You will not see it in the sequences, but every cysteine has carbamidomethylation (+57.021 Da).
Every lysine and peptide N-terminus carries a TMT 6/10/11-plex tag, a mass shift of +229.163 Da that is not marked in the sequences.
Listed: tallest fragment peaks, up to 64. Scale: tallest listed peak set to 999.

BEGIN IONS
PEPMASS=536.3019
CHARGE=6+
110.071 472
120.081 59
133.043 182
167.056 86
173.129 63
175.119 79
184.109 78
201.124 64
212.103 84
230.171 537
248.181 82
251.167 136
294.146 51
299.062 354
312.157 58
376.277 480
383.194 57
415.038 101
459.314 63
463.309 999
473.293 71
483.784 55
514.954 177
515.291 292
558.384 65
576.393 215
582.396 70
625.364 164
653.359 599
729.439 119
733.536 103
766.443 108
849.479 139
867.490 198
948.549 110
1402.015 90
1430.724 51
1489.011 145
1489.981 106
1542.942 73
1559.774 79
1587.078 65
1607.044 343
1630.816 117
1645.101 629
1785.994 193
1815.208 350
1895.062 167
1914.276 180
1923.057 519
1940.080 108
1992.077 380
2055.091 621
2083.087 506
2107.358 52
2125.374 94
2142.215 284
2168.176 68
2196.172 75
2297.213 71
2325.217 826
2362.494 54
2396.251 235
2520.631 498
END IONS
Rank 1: QGTHITVVSHSRPVGHCLEAAAVLSK
Probability correct: 99%
Other possibilities: none in contention
Mods: only the fixed ones | Molecular formula: C134[13C]8H236N40[15N]2O40S | Calculated monoisotopic mass: 3211.7654 Da | Error: +0.7 ppm | Bond coverage: 13 of 25 | Protein match: Pyruvate dehydrogenase E1 component subunit beta, mitochondrial (PDHB, P11177) | Residues: 233-258 | Protein's organism: Homo sapiens | Precursor neutral mass: 3211.768 Da | Order not fixed by the main ion series: Q1-H4, V8-G15, A21-V23
What each peak is: 110.071 = imm(H), 133.043 = imm(C(cam)), 173.129 = TV-CO internal, 201.124 = TV internal, 230.171 = whole tag, 376.277 = y1, 463.309 = y2, 483.784 = b7++, 558.384 = y3-H2O, 576.393 = y3, 625.364 = a4, 653.359 = b4, 766.443 = b5, 849.479 = b6-H2O, 867.490 = b6, 948.549 = b7-H2O, 1785.994 = b15, 1895.062 = a16, 1923.057 = b16, 2055.091 = a17, 2083.087 = b17, 2168.176 = a18, 2196.172 = b18, 2297.213 = a19, 2325.217 = b19, 2396.251 = b20

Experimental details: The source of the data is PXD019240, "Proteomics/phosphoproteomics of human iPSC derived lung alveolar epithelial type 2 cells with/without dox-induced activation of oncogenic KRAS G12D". Sample organism: Homo sapiens. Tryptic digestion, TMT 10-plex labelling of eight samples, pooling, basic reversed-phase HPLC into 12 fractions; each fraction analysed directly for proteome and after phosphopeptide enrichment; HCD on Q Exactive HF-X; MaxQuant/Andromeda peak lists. Recorded for this sample: strain: iPSC line with NKX2-1 GFP and SFTPC tdTomato reporters; material: iPSC-derived alveolar epithelial type 2 cells; genotype: doxycycline-inducible KRAS G12D in AAVS1; extract: whole proteome; tmt mix: doxycycline vs vehicle. Cleaved with trypsin. The spectra were recorded on Q Exactive HF-X. These are deconvoluted peaks, so an ion of higher charge, the precursor included, can appear at its 1+ m/z.